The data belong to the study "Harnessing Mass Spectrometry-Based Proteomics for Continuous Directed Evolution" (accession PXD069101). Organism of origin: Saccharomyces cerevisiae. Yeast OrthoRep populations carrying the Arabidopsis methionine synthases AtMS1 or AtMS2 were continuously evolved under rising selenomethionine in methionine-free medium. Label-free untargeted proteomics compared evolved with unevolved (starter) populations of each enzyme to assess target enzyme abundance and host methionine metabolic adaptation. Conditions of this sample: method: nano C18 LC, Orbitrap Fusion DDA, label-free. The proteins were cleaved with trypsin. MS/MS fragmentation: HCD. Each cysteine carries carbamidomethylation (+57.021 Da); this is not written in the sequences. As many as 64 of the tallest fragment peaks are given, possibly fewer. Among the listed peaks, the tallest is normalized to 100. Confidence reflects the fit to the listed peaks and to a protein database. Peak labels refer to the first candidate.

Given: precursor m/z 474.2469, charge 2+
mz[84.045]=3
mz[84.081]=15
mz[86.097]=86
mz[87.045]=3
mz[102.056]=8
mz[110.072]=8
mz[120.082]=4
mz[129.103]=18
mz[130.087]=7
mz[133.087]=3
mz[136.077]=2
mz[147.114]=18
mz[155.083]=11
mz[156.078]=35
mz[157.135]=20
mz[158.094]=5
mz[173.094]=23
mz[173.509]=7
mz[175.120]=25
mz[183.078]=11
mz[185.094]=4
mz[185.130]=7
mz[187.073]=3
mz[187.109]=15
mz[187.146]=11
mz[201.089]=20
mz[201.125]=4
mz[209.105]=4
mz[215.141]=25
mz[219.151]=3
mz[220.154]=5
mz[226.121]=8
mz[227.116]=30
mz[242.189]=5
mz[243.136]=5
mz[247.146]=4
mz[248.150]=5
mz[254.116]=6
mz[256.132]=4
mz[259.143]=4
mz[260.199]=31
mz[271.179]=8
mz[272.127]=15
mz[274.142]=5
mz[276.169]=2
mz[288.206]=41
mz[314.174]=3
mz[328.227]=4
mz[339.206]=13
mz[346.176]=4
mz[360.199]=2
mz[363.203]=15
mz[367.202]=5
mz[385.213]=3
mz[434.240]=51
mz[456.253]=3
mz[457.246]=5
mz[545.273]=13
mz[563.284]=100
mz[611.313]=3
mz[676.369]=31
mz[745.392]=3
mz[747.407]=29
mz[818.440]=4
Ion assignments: 175.120 [y(1) +R], 276.169 [y(2) +T], 363.203 [y(3) +S], 434.240 [y(4) +A], 563.284 [y(5) +E], 676.369 [y(6) +I], 747.407 [y(7) +A], 818.440 [y(8) +A], 201.089 [b(2) +EA], 272.127 [b(3) +A], 385.213 [b(4) +I], 158.094 [y(1)-NH3], 259.143 [y(2)-NH3], 346.176 [y(3)-NH3], 545.273 [y(5)-H2O], 183.078 [b(2)-H2O], 254.116 [b(3)-H2O], 367.202 [b(4)-H2O], 102.056 [a(1)], 173.094 [a(2)], 157.135 [internal-AI-CO], 185.130 [internal-AI], 215.141 [internal-IE-CO], 243.136 [internal-IE], 314.174 [internal-AIE], 84.045 [E-H2O immonium], 86.097 [L/I immonium]
Proposed peptide: EAAIEASTR, 0.99
Modified residues: none; Mass error: +7.7 ppm; Intensity explained: 60%; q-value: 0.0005; Specificity: one end was not made by the enzyme